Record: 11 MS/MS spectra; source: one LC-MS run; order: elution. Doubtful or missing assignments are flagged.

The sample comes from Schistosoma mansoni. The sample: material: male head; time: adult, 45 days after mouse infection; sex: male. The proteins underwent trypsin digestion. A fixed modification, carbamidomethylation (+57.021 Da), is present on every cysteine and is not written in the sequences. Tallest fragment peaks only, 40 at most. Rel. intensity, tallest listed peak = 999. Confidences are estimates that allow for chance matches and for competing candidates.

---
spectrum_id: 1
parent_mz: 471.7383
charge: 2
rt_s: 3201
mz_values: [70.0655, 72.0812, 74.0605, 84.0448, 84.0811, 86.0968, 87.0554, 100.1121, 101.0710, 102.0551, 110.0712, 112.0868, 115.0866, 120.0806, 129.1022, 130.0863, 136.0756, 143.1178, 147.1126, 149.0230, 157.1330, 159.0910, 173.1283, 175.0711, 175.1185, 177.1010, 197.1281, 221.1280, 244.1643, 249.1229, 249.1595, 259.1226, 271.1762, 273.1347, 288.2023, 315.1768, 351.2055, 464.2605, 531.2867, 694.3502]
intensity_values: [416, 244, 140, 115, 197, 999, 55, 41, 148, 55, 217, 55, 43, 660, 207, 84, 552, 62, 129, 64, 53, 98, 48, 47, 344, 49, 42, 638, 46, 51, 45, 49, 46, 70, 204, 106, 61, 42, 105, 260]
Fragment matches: no ion series assigned
Ranked matches: no confident match
Observed mass: 941.462 Da

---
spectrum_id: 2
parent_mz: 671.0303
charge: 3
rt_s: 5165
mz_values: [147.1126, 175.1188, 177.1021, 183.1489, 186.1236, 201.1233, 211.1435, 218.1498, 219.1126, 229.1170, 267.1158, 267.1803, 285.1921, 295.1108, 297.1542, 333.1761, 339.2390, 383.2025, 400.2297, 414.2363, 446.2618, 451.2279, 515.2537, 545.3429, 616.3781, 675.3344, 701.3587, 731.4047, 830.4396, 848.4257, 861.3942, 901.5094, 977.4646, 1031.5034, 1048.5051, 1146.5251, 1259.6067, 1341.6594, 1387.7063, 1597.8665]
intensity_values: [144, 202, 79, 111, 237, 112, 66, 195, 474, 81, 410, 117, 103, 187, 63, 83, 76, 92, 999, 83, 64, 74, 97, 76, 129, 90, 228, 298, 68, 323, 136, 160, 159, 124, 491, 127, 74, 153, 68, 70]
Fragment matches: no ion series assigned
Ranked matches: no reliable match
Observed mass: 2010.069 Da
A peptide near this m/z would explain some peaks: YMAEFSVDPQR, 2+, precursor 671.81. Ions: y1 175.1188, b2 295.1108, y3 400.2297, y4 515.2537, y6 701.3587, y7 848.4257, y8 977.4646, y9 1048.5051

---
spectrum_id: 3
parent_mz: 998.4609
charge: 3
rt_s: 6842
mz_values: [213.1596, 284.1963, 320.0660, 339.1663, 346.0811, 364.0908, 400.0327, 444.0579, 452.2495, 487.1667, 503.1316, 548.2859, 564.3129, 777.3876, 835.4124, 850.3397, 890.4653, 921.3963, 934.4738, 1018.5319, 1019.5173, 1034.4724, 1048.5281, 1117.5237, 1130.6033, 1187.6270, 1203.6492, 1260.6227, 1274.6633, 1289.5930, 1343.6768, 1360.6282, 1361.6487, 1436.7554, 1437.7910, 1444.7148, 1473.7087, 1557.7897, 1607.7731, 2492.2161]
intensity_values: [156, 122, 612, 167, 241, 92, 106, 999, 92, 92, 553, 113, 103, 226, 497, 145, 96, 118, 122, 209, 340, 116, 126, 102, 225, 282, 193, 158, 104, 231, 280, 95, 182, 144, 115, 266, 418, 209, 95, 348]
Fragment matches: no ion series assigned
Ranked matches: none found
Observed mass: 2992.361 Da

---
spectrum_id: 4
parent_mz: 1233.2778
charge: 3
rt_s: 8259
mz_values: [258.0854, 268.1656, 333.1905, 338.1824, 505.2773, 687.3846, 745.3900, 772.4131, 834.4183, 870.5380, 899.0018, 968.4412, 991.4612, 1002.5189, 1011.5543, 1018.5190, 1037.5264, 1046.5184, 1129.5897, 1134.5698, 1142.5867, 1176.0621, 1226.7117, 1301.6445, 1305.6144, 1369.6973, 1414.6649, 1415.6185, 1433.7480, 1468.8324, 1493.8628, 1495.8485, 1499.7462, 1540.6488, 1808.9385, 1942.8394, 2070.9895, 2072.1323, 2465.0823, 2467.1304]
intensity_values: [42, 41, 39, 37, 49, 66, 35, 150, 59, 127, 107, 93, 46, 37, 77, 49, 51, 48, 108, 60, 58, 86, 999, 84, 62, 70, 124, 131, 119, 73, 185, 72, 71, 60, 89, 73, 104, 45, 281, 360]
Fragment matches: no ion series assigned
Ranked matches: no confident match
Observed mass: 3696.812 Da

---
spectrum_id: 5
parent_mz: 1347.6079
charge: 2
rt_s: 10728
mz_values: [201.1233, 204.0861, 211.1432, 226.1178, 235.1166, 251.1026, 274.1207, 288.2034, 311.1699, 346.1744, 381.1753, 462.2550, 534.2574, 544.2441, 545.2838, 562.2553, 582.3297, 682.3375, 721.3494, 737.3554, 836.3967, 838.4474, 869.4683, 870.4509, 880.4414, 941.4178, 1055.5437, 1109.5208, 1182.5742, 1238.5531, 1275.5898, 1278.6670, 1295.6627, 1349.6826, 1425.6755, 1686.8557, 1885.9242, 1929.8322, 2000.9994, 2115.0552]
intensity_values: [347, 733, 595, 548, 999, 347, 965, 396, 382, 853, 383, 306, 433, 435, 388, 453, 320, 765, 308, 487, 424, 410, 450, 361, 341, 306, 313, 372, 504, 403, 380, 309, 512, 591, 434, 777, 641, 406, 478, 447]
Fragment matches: no ion series assigned
Ranked matches: none found
Observed mass: 2693.201 Da

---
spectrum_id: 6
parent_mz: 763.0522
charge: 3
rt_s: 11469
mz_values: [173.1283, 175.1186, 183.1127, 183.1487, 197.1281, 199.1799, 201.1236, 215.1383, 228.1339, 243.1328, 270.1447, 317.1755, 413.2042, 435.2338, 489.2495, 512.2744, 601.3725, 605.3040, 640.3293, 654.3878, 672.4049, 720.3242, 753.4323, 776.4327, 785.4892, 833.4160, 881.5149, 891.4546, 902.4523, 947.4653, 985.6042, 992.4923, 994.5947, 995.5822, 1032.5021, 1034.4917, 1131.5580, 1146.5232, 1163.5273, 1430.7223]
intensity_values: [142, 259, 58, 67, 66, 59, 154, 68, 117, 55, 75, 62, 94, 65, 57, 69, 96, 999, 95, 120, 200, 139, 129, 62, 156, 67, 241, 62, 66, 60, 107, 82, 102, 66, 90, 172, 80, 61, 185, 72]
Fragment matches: no ion series assigned
Ranked matches: no peptide assigned
Observed mass: 2286.135 Da

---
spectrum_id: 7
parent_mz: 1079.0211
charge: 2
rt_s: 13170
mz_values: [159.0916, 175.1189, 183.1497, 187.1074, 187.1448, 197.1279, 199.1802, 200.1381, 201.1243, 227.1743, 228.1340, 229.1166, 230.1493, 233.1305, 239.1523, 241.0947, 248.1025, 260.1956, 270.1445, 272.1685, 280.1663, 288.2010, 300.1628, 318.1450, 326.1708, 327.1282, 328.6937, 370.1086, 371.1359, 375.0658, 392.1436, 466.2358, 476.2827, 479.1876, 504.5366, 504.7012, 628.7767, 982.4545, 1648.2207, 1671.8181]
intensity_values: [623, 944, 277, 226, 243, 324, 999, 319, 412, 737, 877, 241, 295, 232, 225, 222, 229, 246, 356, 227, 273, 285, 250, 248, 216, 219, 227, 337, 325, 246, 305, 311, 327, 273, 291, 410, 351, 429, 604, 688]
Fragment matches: no ion series assigned
Ranked matches: no peptide assigned
Observed mass: 2156.028 Da

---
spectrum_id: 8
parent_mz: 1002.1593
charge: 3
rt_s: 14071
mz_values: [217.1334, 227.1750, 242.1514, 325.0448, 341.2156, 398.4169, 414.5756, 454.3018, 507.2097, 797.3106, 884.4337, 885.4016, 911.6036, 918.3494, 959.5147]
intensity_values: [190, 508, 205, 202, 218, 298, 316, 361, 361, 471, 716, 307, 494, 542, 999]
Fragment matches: no ion series assigned
Ranked matches: no peptide assigned
Observed mass: 3003.456 Da

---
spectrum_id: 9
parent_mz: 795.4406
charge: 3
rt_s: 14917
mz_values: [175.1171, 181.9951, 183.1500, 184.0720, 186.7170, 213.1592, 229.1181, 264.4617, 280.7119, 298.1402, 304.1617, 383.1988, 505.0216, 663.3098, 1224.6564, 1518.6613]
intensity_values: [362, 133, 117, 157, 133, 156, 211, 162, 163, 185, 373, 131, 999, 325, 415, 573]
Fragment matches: no ion series assigned
Ranked matches: not identified
Observed mass: 2383.300 Da

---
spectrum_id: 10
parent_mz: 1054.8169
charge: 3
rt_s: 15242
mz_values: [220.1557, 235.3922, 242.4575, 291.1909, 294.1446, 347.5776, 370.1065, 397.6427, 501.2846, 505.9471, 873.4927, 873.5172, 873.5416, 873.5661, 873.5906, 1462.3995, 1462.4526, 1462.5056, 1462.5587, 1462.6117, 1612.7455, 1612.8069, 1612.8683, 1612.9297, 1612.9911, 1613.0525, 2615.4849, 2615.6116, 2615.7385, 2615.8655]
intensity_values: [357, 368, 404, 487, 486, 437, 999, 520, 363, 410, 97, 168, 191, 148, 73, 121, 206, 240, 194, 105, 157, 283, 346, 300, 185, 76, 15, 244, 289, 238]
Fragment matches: no ion series assigned
Ranked matches: not identified
Observed mass: 3161.429 Da

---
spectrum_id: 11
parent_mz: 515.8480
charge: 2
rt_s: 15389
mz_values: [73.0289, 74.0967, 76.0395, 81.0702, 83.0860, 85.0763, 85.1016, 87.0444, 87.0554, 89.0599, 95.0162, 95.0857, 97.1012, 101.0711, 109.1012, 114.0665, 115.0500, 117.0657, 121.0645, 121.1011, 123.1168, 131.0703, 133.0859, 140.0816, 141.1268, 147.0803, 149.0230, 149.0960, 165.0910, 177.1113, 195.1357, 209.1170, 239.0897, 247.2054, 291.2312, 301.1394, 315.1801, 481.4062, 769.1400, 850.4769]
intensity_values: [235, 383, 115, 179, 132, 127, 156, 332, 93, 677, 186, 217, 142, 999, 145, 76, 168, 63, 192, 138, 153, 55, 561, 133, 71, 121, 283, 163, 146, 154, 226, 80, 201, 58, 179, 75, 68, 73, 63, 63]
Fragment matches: no ion series assigned
Ranked matches: no reliable match
Observed mass: 1029.681 Da